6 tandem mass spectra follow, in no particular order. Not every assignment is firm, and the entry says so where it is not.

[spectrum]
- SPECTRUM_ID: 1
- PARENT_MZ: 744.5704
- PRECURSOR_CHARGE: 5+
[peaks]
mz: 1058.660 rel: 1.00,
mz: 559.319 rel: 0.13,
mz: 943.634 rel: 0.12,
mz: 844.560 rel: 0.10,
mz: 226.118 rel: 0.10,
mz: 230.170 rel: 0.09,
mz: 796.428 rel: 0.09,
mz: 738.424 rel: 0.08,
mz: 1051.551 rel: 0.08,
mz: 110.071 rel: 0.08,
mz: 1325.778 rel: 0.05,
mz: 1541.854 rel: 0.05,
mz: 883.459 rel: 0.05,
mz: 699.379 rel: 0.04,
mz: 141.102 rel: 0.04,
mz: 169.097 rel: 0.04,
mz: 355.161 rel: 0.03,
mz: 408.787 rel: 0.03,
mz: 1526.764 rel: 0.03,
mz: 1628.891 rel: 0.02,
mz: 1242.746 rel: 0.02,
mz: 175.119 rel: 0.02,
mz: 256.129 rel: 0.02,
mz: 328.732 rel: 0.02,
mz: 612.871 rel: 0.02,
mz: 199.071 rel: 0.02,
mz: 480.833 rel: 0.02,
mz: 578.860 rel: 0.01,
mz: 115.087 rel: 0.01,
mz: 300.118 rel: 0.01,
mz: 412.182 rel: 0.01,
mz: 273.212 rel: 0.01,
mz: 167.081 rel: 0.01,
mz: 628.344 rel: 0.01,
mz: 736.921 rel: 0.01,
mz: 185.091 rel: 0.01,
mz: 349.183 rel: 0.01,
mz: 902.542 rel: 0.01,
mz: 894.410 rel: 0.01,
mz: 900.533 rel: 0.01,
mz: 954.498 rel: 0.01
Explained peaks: y1 +R = 175.119 | y3 +SS = 349.183 | y5 +PL = 559.319 | y8 +PAS[+79.9663] = 894.410 | b4 = 844.560 | b5 +V = 943.634 | b6 +D = 1058.660 | b8 +PS = 1242.746 | b10^2 +TE = 736.921 | y6-H3PO4 = 628.344 | y7-H3PO4 = 699.379 | y8-H3PO4 = 796.428 | y9-H3PO4 = 883.459 | y10-H3PO4 = 954.498 | y11-H3PO4 = 1051.551 | b8-H2O^2 = 612.871 | b9-H2O = 1325.778 | b11-H2O = 1541.854 | b12-H2O = 1628.891 | internal PA-CO = 141.102 | internal PS-H2O = 167.081 | internal PA = 169.097 | internal PS = 185.091 | internal PQ = 226.118 | internal SPA = 256.129 | internal DPS = 300.118 | internal PQE = 355.161 | internal PQEG = 412.182 | cleaved tag = 230.170
Top hit: [+229.1629]-K[+229.1629]ASVVDPSTESSPAPQEGSEQPASPAS[+79.9663]PLSSR
P(correct): 90%
Calculated mass: 3717.8140 Da; Backbone bonds with an ion: 9 of 31; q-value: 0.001; Taxon: Homo sapiens

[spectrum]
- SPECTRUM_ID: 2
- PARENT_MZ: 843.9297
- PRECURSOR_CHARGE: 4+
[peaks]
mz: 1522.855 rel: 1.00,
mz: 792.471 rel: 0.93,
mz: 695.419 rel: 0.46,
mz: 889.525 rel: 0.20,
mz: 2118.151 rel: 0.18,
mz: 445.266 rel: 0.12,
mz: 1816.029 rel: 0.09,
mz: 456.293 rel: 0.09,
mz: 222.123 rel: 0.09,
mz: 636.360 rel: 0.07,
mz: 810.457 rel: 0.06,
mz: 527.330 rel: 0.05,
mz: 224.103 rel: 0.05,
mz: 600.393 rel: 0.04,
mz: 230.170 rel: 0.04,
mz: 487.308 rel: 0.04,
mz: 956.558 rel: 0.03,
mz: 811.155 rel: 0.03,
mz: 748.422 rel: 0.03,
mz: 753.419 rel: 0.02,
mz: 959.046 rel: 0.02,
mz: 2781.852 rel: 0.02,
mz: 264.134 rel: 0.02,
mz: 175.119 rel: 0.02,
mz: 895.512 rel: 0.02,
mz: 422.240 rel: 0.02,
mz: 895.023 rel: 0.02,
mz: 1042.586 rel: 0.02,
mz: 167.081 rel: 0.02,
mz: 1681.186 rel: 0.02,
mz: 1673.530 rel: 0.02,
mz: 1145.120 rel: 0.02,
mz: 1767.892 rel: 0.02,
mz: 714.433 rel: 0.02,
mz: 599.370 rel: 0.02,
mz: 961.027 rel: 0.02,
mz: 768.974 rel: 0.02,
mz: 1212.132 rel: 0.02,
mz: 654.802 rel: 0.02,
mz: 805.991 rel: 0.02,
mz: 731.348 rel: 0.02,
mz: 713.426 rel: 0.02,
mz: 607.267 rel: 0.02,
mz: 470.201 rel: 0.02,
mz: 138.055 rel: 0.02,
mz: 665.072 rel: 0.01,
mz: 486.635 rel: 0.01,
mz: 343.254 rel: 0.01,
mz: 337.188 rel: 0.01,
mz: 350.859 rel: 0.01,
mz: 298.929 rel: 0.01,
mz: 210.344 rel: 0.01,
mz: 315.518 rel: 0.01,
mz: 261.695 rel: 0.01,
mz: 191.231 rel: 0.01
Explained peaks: y1 +R = 175.119 | y4 +PLA = 456.293 | y5 +A = 527.330 | y7 +PA = 695.419 | y8 +P = 792.471 | y9 +P = 889.525 | y9^2 = 445.266 | b1 +[+229.1629]-L = 343.254 | b3 +SG = 487.308 | b4 +I = 600.393 | b5 +N = 714.433 | b7 +EI = 956.558 | b12-H3PO4 = 1522.855 | b13-H3PO4^2 = 810.457 | b15-H3PO4 = 1816.029 | b16-H3PO4^2 = 959.046 | b18-H3PO4 = 2118.151 | internal PPAA = 337.188 | cleaved tag = 230.170
Top hit: [+229.1629]-LSGINEIPRPFS[+79.9663]PPVTSNTS[+79.9663]PPPAAPLAR
P(correct): 85%
Next best: [+229.1629]-LSGINEIPRPFS[+79.9663]PPVTSNT[+79.9663]SPPPAAPLAR (5%); [+229.1629]-LSGINEIPRPFS[+79.9663]PPVTS[+79.9663]NTSPPPAAPLAR (5%)
Same sequence; the site is what is uncertain.
Calculated mass: 3371.6883 Da; Backbone bonds with an ion: 11 of 28; Taxon: Homo sapiens

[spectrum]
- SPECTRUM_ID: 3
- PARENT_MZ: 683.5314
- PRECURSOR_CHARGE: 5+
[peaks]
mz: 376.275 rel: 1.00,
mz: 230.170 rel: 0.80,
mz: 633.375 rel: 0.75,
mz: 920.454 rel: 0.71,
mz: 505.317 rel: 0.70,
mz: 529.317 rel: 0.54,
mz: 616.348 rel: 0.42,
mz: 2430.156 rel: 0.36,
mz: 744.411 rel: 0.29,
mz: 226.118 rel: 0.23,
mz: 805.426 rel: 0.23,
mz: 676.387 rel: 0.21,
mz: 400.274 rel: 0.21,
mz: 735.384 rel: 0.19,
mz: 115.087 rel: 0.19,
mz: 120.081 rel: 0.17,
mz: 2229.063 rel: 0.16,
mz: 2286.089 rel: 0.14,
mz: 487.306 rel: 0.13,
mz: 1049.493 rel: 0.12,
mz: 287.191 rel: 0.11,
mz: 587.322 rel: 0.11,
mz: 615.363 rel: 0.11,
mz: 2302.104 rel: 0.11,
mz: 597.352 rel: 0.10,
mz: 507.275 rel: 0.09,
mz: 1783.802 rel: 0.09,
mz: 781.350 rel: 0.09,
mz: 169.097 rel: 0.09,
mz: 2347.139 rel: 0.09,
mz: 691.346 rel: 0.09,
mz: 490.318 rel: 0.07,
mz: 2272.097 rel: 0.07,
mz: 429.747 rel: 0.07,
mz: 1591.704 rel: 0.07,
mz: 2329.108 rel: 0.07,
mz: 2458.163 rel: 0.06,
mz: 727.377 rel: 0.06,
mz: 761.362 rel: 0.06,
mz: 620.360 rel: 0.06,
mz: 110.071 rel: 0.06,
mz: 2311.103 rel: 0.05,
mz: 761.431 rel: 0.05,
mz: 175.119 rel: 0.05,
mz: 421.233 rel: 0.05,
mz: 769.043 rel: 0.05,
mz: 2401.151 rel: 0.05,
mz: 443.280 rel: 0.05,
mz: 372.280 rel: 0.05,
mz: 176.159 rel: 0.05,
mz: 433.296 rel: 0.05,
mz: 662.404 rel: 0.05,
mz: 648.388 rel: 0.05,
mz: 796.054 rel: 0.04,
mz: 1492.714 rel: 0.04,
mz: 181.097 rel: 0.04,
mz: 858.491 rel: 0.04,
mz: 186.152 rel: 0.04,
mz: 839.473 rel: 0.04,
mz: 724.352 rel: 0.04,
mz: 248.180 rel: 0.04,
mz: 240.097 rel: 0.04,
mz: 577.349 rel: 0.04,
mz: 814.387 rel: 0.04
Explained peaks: y1 +K[+229.1629] = 376.275 | y2 +E = 505.317 | y3 +Q = 633.375 | y4 +Q = 761.431 | y5 +P = 858.491 | y5^2 = 429.747 | b1 +[+229.1629]-G = 287.191 | b2 +I = 400.274 | b3 +E = 529.317 | b4 +F = 676.387 | b5 +E = 805.426 | b6 +D = 920.454 | b7 +E = 1049.493 | y2-H2O = 487.306 | y3-H2O = 615.363 | y3-NH3 = 616.348 | y4-NH3 = 744.411 | y5-NH3^2 = 421.233 | b12-H3PO4 = 1591.704 | b18-H3PO4 = 2229.063 | b20-H3PO4 = 2458.163 | a2 = 372.280 | a4 = 648.388 | internal PA = 169.097 | internal QP = 226.118 | imm. F = 120.081 | cleaved tag = 230.170
Top hit: [+229.1629]-GIEFEDESS[+79.9663]DRDARPALETQPQQEK[+229.1629]
P(correct): 50%
Next best: [+229.1629]-GIEFEDES[+79.9663]SDRDARPALETQPQQEK[+229.1629] (40%)
Same sequence; the site is what is uncertain.
Taxon: Homo sapiens

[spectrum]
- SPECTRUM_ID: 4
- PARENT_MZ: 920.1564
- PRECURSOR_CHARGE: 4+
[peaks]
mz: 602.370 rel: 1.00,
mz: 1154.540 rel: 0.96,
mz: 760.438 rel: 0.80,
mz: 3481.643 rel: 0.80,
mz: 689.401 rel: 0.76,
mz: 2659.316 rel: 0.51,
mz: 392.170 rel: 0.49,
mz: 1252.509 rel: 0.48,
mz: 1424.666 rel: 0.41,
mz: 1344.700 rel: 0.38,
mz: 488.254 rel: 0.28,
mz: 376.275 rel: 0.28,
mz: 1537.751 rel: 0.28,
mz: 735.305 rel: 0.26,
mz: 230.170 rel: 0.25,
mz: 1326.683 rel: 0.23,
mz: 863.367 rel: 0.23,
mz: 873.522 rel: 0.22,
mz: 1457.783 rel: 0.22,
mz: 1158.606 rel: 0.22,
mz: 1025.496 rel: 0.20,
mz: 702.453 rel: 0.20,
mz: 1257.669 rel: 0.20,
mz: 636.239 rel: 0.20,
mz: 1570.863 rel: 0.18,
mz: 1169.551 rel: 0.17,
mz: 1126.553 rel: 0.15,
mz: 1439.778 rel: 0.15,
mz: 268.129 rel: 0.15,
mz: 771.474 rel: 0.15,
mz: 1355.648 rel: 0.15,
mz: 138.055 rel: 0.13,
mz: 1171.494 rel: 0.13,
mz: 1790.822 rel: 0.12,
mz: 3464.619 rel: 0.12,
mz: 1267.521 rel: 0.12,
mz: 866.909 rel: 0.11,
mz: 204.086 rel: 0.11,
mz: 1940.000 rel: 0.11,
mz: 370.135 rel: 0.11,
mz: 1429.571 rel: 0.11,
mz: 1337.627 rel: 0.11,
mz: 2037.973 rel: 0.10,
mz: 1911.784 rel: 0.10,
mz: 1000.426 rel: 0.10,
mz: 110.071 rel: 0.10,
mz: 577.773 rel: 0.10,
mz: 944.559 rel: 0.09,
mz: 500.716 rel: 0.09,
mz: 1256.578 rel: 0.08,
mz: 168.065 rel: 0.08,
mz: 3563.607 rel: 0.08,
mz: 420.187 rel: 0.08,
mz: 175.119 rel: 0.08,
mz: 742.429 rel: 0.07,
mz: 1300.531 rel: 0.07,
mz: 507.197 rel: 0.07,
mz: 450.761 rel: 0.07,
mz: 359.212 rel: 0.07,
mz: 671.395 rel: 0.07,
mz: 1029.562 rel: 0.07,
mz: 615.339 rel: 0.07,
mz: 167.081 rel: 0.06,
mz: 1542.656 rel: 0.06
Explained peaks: y1 +R = 175.119 | y3 +GC[+57.0215] = 392.170 | y4 +D = 507.197 | y5 +E = 636.239 | y6 +V = 735.305 | y7 +Q = 863.367 | y8 +H = 1000.426 | y8^2 = 500.716 | y10 +GN = 1171.494 | y11 +E = 1300.531 | y12 +E = 1429.571 | y13 +I = 1542.656 | b2 +[+229.1629]-K[+229.1629]D = 702.453 | b6 = 1256.578 | b7 +V = 1355.648 | y17-H3PO4 = 1911.784 | y22-NH3^2 = 1267.521 | b3-H3PO4 = 771.474 | b4-H3PO4^2 = 450.761 | b5-H3PO4 = 1029.562 | b6-H3PO4 = 1158.606 | b7-H3PO4 = 1257.669 | b7-H2O = 1337.627 | b8-H3PO4 = 1344.700 | b8-H2O = 1424.666 | b9-H3PO4 = 1457.783 | b9-H2O = 1537.751 | b10-H3PO4 = 1570.863 | b14-H3PO4 = 2037.973 | imm. H = 110.071 | cleaved tag = 230.170
Top hit: [+229.1629]-K[+229.1629]DS[+79.9663]EEEVSLLGS[+79.9663]QDIEEGNHQVEDGC[+57.0215]R
P(correct): 99%
Calculated mass: 3676.6007 Da; Backbone bonds with an ion: 14 of 26; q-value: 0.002; Taxon: Homo sapiens

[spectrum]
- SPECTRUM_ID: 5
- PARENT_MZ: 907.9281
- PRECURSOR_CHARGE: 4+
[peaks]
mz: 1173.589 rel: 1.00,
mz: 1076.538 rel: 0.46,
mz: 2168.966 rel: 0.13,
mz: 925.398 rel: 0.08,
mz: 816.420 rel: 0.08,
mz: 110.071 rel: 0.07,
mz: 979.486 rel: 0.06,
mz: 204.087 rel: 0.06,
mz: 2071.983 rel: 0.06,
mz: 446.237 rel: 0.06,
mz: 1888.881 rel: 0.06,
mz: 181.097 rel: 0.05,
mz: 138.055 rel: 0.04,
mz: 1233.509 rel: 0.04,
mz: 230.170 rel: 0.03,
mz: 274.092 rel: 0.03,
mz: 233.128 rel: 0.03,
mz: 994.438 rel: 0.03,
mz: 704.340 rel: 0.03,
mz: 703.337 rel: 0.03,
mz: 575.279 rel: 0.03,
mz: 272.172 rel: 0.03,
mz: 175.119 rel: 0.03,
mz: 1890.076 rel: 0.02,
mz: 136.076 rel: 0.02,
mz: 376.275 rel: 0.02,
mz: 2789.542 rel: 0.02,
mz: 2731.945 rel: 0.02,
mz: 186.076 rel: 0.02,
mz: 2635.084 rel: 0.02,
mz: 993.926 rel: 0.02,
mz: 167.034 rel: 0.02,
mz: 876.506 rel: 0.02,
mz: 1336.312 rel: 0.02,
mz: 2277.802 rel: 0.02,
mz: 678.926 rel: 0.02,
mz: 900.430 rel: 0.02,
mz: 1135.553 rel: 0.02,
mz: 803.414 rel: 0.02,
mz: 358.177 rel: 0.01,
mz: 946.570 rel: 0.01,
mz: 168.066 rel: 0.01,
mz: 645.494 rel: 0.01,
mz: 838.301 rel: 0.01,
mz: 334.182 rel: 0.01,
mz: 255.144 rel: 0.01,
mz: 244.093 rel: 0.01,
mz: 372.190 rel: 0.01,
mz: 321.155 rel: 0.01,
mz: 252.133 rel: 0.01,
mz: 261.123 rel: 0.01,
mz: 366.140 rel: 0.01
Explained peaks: y1 +R = 175.119 | y2 +P = 272.172 | y4 +SS = 446.237 | y5 +E = 575.279 | y6 +Q = 703.337 | y7 +L = 816.420 | y8 +Y = 979.486 | y9 +P = 1076.538 | y10 +P = 1173.589 | b11 = 1233.509 | b19^2 = 993.926 | y2-NH3 = 255.144 | b9-H3PO4 = 925.398 | b11-H3PO4 = 1135.553 | b19-H3PO4 = 1888.881 | b21-H2O = 2168.966 | internal PY-CO = 233.128 | internal ADG = 244.093 | internal PY = 261.123 | internal PPY = 358.177 | internal GNVT = 372.190 | imm. H = 110.071 | imm. Y = 136.076
Top hit: [+42.0106]-AADGVDERS[+79.9663]PLLSASHSGNVTPTAPPYLQESSPR
P(correct): 90%
Calculated mass: 3627.6842 Da; Backbone bonds with an ion: 11 of 33; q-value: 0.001; Taxon: Homo sapiens

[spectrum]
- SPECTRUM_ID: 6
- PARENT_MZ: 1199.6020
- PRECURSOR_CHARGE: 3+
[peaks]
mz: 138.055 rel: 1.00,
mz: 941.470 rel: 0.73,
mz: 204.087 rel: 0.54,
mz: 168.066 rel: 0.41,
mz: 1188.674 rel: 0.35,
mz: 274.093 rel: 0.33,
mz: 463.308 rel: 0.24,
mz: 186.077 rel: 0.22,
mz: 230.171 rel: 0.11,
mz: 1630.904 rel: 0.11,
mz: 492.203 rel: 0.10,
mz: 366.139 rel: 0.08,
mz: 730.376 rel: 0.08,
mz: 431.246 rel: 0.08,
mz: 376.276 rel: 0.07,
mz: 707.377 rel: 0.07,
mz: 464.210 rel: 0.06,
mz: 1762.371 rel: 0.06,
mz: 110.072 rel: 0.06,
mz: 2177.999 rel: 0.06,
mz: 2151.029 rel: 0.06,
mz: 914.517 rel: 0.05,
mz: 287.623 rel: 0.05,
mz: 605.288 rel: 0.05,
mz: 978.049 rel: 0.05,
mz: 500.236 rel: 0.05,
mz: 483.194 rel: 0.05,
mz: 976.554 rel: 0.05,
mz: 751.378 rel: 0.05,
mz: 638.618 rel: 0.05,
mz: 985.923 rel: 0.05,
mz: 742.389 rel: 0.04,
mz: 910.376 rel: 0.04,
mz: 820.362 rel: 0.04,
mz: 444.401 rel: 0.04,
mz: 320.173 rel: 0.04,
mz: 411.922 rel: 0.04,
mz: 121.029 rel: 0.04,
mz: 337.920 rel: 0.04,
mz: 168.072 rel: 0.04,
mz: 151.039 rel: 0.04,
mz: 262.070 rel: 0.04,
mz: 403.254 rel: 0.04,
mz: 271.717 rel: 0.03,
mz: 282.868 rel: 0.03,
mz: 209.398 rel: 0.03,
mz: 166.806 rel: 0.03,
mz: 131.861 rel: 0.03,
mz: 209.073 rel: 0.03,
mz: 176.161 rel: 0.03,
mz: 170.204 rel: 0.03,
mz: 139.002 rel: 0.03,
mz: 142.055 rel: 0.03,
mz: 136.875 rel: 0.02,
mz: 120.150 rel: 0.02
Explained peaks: y1 +K[+229.1629] = 376.276 | y2 +S = 463.308 | y4 +ED = 707.377 | y9 = 1188.674 | b2 +[+229.1629]-NS = 431.246 | b5 +PMA = 730.376 | b7-H3PO4 = 941.470 | a2 = 403.254 | internal PPC[+57.0215]H = 492.203 | internal PPC[+57.0215]HL = 605.288 | imm. H = 110.072 | cleaved tag = 230.171
Top hit: [+229.1629]-NSPMAQT[+79.9663]PPC[+57.0215]HLPNIPGVTSPGTLIEDSK[+229.1629]
P(correct): 60%
Next best: [+229.1629]-NSPMAQTPPC[+57.0215]HLPNIPGVTS[+79.9663]PGTLIEDSK[+229.1629] (25%)
Same sequence; the site is what is uncertain.
Taxon: Homo sapiens

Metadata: The sample material stems from Homo sapiens. The study examines early signaling and protein abundance changes during epithelial-mesenchymal transition of human induced pluripotent stem cell-derived retinal pigment epithelium monolayers. EMT was induced by enzymatic dissociation or by co-treatment with TGF-beta and TNF-alpha, and the proteome and phosphoproteome were measured at 1 hour and 12 hours. Ten samples were multiplexed with TMT 10-plex. Digestion protease: trypsin. Instrument used: Q Exactive. Note that fragments of known charge are reported as if singly charged.